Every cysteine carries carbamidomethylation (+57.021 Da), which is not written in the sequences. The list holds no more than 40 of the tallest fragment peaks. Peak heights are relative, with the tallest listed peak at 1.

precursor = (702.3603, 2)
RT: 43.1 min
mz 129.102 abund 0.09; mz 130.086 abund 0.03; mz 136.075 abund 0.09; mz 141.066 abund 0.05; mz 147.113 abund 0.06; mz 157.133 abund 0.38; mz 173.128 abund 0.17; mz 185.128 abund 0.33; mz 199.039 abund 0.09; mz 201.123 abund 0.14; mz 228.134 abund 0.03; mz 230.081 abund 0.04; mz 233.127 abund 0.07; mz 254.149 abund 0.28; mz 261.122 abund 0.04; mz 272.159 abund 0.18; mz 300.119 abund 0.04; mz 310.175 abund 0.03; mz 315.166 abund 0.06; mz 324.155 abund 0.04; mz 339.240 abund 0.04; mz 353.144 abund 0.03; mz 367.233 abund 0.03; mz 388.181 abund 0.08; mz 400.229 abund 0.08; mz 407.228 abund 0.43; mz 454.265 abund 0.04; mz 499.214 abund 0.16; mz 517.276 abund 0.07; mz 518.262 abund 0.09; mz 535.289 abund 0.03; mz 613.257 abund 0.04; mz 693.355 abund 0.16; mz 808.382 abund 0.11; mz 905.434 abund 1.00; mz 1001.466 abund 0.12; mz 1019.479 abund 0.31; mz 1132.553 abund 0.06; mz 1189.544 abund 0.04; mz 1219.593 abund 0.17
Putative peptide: AISLNPDSAQPYK
Probability: 99%
Modifications: none
Calculated monoisotopic mass: 1402.7092 Da
Mass error: -2.3 ppm
Matched intensity: 89%
Bonds covered: 10 of 12
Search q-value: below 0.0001
Source protein: Putative heat shock protein 70 (Hsp70)-interacting protein (G4VJJ1)
Organism: Schistosoma mansoni
Order taken from the database: A1-I2, S8-A9
Peak labels:
mz 129.102 abund 0.09 y1-H2O+; mz 130.086 abund 0.03 y1-NH3+; mz 136.075 abund 0.09 immonium Y; mz 141.066 abund 0.05 ?; mz 147.113 abund 0.06 y1+; mz 157.133 abund 0.38 a2+; mz 173.128 abund 0.17 internal IS-CO; mz 185.128 abund 0.33 b2+; mz 199.039 abund 0.09 ?; mz 201.123 abund 0.14 internal IS; mz 228.134 abund 0.03 internal LN; mz 230.081 abund 0.04 ?; mz 233.127 abund 0.07 internal PY-CO; mz 254.149 abund 0.28 b3-H2O+; mz 261.122 abund 0.04 internal PY; mz 272.159 abund 0.18 b3+; mz 300.119 abund 0.04 internal PDS; mz 310.175 abund 0.03 y2+; mz 315.166 abund 0.06 internal SLN; mz 324.155 abund 0.04 ?; mz 339.240 abund 0.04 ?; mz 353.144 abund 0.03 ?; mz 367.233 abund 0.03 b4-H2O+; mz 388.181 abund 0.08 ?; mz 400.229 abund 0.08 ?; mz 407.228 abund 0.43 y3+; mz 454.265 abund 0.04 ?; mz 499.214 abund 0.16 internal PDSAQ; mz 517.276 abund 0.07 y4-H2O+; mz 518.262 abund 0.09 y4-NH3+; mz 535.289 abund 0.03 y4+; mz 613.257 abund 0.04 ?; mz 693.355 abund 0.16 y6+; mz 808.382 abund 0.11 y7+; mz 905.434 abund 1.00 y8+; mz 1001.466 abund 0.12 y9-H2O+; mz 1019.479 abund 0.31 y9+; mz 1132.553 abund 0.06 y10+; mz 1189.544 abund 0.04 ?; mz 1219.593 abund 0.17 y11+

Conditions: The sample material stems from Schistosoma mansoni. Experimental condition: material: esophageal fragment of adult worm; time: adult, 45 days after mouse infection. The proteins had been digested by trypsin. Tandem mass spectra were obtained on Q Exactive HF.